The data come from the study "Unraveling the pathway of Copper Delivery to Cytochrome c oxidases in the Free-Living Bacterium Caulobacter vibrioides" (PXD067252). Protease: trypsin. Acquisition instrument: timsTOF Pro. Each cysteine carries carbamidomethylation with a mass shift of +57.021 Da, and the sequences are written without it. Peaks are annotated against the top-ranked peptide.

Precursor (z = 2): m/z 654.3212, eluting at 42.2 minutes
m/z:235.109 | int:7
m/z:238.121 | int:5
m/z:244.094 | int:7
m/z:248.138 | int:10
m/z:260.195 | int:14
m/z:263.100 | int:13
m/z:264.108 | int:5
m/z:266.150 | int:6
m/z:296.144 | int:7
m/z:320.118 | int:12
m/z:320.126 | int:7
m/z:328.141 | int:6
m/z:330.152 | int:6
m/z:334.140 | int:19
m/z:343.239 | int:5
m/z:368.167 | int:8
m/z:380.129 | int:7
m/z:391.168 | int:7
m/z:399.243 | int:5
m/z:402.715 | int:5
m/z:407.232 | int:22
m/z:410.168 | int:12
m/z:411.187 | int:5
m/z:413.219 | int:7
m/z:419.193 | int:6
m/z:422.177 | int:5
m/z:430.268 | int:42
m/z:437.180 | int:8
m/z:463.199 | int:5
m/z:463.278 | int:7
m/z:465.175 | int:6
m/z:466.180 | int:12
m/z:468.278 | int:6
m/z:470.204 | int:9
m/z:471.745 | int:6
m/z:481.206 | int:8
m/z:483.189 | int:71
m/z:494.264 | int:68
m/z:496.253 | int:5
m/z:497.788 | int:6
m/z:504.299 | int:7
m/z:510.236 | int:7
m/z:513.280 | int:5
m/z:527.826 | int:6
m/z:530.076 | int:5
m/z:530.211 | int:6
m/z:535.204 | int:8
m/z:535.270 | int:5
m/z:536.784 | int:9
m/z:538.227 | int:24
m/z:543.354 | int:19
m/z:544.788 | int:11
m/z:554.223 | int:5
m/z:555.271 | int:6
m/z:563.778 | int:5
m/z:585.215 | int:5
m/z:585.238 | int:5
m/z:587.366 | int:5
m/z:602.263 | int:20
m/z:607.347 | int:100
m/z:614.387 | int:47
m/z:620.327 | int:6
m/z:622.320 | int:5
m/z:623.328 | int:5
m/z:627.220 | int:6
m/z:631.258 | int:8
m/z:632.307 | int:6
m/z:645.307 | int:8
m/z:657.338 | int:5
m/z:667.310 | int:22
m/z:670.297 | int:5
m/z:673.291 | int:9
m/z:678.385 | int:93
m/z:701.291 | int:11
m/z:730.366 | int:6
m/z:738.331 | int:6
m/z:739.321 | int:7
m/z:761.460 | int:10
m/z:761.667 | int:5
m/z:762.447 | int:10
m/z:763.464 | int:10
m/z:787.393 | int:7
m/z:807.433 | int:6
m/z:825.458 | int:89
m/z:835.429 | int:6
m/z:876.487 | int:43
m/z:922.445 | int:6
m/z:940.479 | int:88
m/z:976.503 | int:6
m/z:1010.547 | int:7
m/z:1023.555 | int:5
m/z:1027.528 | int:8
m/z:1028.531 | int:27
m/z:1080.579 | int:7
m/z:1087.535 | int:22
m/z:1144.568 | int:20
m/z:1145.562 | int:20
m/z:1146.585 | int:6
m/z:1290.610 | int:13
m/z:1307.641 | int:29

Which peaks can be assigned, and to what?
260.195 -> y2 +IK, 407.232 -> y3 +M(ox), 494.264 -> y4 +S, 607.347 -> y5 +L, 678.385 -> y6 +A, 825.458 -> y7 +F, 940.479 -> y8 +D, 1144.568 -> y10 +GF, 483.189 -> b4, 701.291 -> b6 +FA, 430.268 -> y4-CH4SO, 614.387 -> y6-CH4SO, 761.460 -> y7-CH4SO, 876.487 -> y8-CH4SO, 1023.555 -> y9-CH4SO, 535.270 -> y9-H2O++, 563.778 -> y10-H2O++, 465.175 -> b4-H2O, 622.320 -> prec-CH4SO++, 1307.641 -> prec, 235.109 -> int. FD-CO, 263.100 -> int. FD, 320.126 -> int. GFD, 334.140 -> int. DFA, 410.168 -> int. FDF, 419.193 -> int. ALSM(ox), 481.206 -> int. FDFA, 1145.562 -> y10 M+1

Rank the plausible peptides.
YGFDFALSM(ox)IK
Certainty: almost certain, 99%
Competing matches: none close

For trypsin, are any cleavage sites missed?
None.

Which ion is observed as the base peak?
It is y5 at m/z 607.347: the last 5 residues (LSMIK), charge 1+.